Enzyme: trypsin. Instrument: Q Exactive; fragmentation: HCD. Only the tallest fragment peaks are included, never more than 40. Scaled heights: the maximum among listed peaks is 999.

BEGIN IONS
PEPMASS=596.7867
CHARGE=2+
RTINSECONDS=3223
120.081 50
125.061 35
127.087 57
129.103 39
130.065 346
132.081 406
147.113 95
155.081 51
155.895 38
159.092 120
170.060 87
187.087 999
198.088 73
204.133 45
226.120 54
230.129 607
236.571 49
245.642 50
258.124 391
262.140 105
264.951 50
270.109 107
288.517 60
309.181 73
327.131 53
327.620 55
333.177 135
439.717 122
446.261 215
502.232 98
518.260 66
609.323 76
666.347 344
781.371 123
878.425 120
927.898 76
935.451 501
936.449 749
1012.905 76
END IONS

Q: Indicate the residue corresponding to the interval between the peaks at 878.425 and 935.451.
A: Gap: 57.026 | Match: glycine (G) | Residue mass: 57.021

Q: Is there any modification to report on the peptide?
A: Nope.

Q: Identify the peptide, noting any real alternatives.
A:
- AWGPDGYLADK: almost certain

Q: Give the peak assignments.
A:
  127.09 int. GP-CO
  129.10 y1-H2O
  147.11 y1
  155.08 int. GP
  159.09 immonium W
  230.13 a2
  258.12 b2
  262.14 y2
  270.11 int. GPD
  327.13 int. GPDG
  333.18 y3
  439.72 y8++
  446.26 y4
  609.32 y5
  666.35 y6
  781.37 y7
  878.43 y8
  935.45 y9